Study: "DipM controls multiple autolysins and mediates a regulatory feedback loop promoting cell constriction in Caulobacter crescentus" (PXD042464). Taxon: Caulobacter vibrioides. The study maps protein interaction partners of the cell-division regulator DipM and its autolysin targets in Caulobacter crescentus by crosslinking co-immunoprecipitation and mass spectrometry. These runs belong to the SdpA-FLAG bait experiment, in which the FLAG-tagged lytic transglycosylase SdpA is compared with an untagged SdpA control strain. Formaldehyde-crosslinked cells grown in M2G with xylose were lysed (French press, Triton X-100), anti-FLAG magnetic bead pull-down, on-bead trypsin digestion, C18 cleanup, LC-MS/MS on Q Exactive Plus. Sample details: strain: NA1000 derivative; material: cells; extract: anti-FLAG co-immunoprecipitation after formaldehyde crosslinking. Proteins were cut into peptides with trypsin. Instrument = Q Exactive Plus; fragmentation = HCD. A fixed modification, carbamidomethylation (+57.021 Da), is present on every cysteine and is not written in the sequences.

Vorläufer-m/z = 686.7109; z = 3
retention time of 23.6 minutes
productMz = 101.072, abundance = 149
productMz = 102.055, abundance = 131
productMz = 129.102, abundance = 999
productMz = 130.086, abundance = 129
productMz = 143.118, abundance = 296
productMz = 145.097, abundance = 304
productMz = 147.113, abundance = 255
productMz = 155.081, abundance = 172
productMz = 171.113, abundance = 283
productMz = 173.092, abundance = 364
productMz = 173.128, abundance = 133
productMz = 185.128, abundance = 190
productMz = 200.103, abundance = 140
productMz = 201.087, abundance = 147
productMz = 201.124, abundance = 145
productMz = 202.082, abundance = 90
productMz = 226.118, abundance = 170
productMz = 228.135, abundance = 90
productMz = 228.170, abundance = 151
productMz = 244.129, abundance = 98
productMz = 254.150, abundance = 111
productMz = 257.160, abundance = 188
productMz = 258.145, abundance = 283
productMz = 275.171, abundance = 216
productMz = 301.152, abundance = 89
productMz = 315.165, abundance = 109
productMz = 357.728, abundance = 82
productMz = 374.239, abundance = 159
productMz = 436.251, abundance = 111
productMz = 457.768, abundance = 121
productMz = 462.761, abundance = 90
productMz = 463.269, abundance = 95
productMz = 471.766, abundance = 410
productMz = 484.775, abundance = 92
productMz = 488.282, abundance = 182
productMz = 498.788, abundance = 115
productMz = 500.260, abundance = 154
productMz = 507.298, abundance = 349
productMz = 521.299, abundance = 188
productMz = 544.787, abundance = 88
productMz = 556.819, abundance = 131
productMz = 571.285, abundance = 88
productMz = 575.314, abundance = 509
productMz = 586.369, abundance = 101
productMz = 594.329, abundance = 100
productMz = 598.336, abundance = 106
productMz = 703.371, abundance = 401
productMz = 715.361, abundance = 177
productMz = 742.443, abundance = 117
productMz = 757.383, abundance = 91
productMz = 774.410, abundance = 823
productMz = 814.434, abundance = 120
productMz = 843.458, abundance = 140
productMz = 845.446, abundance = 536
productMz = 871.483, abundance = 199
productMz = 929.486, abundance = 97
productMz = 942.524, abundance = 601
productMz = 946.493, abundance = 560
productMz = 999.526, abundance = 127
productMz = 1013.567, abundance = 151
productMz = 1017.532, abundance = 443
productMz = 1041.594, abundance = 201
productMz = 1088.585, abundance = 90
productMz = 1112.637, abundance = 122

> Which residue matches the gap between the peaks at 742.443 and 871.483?
Peak-to-peak difference 129.040; matches glutamate (E), residue mass 129.043.

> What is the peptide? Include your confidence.
VKKGESLEAVATAAQSNVQK
Confidence in the match: 99%
Lower-ranked matches: none

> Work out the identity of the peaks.
101.072 immonium Q | 102.055 immonium E | 129.102 y1-H2O | 130.086 y1-NH3 | 143.118 internal-AV-CO | 145.097 internal-AT-CO | 147.113 y1 | 155.081 internal-AT-H2O | 171.113 internal-AV | 173.092 internal-AT | 173.128 internal-SL-CO | 200.103 internal-AQ | 201.087 internal-EA | 201.124 internal-SL | 202.082 internal-SN | 226.118 internal-ATA-H2O | 228.135 internal-VQ | 228.170 b2 | 244.129 internal-ATA | 257.160 y2-H2O | 258.145 y2-NH3 | 275.171 y2 | 301.152 internal-SNV | 315.165 internal-KGE | 374.239 y3 | 436.251 b8^2+ | 462.761 b9-H2O^2+ | 471.766 b9^2+ | 488.282 y4 | 500.260 y10-H2O^2+ | 521.299 b10^2+ | 556.819 b11^2+ | 575.314 y5 | 598.336 b12-H2O^2+ | 703.371 y6 | 742.443 b7 | 757.383 y7-NH3 | 774.410 y7 | 845.446 y8 | 871.483 b8 | 942.524 b9 | 946.493 y9 | 999.526 y10-H2O | 1017.532 y10 | 1041.594 b10 | 1112.637 b11

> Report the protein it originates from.
Parvulin-like PPIase (CCNA_01971, A0A0H3C975), residues 511 to 530.

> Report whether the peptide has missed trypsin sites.
2; cleavage was missed after K2 and K3.

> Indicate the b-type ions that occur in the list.
b2, b7, b8, b9, b10 and b11.

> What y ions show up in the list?
y1, y2, y3, y4, y5, y6, y7, y8, y9 and y10.